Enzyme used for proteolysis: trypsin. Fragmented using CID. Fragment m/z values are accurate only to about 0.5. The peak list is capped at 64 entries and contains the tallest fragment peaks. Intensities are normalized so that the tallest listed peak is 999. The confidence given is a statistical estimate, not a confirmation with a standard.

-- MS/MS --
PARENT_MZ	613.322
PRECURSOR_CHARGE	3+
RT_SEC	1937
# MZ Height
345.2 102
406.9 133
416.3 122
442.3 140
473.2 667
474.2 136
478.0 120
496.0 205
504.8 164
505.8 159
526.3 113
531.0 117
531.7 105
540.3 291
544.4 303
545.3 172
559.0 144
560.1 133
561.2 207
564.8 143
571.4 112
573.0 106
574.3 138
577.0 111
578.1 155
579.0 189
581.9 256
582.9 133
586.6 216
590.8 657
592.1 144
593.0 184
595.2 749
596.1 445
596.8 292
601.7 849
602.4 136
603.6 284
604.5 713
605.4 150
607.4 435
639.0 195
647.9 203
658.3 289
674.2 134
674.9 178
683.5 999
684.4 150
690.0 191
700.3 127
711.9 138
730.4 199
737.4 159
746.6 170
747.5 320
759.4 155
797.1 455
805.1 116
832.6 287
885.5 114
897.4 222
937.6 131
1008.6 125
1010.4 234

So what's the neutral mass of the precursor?
1836.944 Da, i.e. (m/z − 1.00728) × 3.

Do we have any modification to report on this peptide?
Nope.

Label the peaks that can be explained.
345.2 is y3 +VAR, 416.3 is y4 +A, 473.2 is y5 +G, 544.4 is y6 +A, 658.3 is y7 +N, 759.4 is y8 +T, 805.1 is y17 2+, 442.3 is b5, 1008.6 is b11, 504.8 is b11 2+, 540.3 is b12 2+ +A, 590.8 is b13 2+ +T, 647.9 is b14 2+ +N, 683.5 is b15 2+ +A, 711.9 is b16 2+ +G, 747.5 is b17 2+ +A, 797.1 is b18 2+ +V, 832.6 is b19 2+ +A, 526.3 is y6-H2O, 607.4 is prec-H2O 3+, 474.2 is y5 13C

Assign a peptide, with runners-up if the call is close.
1. GATVLAEHSAAATNAGAVAR [0.99]

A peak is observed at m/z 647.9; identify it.
m/z 647.9 represents b14 2+, namely the first 14 residues (GATVLAEHSAAATN), charge 2+.